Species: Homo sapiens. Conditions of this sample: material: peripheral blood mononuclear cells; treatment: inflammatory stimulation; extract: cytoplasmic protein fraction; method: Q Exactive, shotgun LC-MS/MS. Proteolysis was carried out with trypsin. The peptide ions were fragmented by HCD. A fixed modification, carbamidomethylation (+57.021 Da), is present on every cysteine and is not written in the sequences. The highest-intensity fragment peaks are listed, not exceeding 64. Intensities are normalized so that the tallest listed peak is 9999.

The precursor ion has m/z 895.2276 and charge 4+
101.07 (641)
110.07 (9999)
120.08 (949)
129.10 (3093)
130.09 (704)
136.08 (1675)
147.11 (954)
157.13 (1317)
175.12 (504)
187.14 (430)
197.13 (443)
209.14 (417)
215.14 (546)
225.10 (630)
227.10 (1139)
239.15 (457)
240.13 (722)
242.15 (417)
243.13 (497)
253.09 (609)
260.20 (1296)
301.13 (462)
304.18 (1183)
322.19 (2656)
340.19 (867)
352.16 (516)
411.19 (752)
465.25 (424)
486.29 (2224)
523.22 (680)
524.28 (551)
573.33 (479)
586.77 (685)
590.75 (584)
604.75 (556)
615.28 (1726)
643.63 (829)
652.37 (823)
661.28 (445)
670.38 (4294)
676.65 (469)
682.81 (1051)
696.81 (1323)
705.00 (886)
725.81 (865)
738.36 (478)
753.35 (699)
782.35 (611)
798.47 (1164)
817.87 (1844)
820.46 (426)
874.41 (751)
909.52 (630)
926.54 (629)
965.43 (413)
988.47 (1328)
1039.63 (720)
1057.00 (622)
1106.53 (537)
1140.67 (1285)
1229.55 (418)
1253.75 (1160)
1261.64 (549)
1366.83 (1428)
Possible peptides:
1. ALHYGRECANGYLELLDHVLLTLQKPSPELK 99%
PTMs: only the fixed ones; Formula: C161H257N43O47S; Calculated mass: 3576.8763 Da; Error: +1.4 ppm; Share of listed intensity explained: 82%; Protein match: Talin-1 (TLN1, Q9Y490); Measured neutral mass: 3576.881 Da
Assigned peaks: y1 147.11; y2 260.20; y4 486.29; y5 573.33; y6 670.38; y7 798.47; y8 926.54; y10 1140.67; y11 1253.75; y12 1366.83; b3 322.19; b10++ 586.77; b11 1229.55; b11++ 615.28; b12++ 696.81; b13++ 753.35; b14++ 817.87; b15++ 874.41; b17++ 988.47; b18++ 1057.00; b18+++ 705.00; b19++ 1106.53; y1-H2O 129.10; y1-NH3 130.09; y6-H2O 652.37; b3-H2O 304.18; b22-NH3++ 1261.64; a2 157.13; internal LT-CO 187.14; internal LT-H2O 197.13; internal LT 215.14; internal DH-CO 225.10; internal PE 227.10; internal LQ 242.15; internal LE 243.13; internal DH 253.09; internal HY 301.13; internal PEL 340.19; internal DHV 352.16; internal PSPE 411.19; internal LDHV 465.25; immonium Q 101.07; immonium H 110.07; immonium Y 136.08